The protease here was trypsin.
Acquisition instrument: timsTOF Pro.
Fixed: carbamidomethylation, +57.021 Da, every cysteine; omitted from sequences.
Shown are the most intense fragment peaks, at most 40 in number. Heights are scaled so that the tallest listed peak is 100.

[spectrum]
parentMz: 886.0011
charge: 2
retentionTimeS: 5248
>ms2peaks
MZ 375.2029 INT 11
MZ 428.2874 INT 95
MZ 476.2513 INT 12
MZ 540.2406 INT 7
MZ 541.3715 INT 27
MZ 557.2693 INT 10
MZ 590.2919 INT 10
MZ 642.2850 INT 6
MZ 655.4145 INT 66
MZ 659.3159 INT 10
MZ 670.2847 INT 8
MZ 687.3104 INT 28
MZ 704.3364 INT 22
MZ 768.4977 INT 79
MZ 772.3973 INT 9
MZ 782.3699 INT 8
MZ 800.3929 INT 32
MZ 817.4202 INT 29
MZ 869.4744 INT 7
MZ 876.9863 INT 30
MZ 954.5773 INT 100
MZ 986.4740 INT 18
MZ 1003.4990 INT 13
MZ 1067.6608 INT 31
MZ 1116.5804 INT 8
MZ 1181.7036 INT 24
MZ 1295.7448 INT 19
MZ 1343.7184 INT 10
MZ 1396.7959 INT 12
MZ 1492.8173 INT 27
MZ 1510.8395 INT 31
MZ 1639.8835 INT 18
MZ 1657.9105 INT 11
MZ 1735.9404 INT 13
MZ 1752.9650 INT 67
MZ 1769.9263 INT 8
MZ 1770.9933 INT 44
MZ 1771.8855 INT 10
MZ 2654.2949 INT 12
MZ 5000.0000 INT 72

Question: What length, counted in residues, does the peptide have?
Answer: It has 15 residues.

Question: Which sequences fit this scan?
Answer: IFNTNNLWINLPAIK
ID confidence: 99%

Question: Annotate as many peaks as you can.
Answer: {"b3": 375.2029, "y4": 428.2874, "b4": 476.2513, "y5": 541.3715, "b5": 590.2919, "y6": 655.4145, "b6-NH3": 687.3104, "b6": 704.3364, "y7": 768.4977, "b7-NH3": 800.3929, "b7": 817.4202, "prec-H2O++": 876.9863, "y8": 954.5773, "b8-NH3": 986.4740, "b8": 1003.4990, "y9": 1067.6608, "b9": 1116.5804, "y10": 1181.7036, "y11": 1295.7448, "b11": 1343.7184, "y12": 1396.7959, "y13-H2O": 1492.8173, "y13": 1510.8395, "y14-H2O": 1639.8835, "y14": 1657.9105, "prec": 1770.9933}

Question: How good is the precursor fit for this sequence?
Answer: m/z calculated: 885.9987. Resulting error: +2.7 ppm.